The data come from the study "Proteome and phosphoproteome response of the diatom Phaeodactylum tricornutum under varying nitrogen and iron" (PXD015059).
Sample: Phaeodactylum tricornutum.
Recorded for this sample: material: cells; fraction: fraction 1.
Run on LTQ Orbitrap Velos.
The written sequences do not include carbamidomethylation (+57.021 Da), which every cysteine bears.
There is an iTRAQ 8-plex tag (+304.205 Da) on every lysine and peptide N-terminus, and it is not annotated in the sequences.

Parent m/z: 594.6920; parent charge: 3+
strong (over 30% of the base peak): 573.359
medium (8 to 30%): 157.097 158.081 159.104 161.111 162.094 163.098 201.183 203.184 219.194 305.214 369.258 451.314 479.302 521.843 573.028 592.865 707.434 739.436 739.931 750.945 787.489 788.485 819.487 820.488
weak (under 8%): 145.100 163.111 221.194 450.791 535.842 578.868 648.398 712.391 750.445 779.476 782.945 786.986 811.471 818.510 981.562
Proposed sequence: unassigned
Neutral mass: 1781.054 Da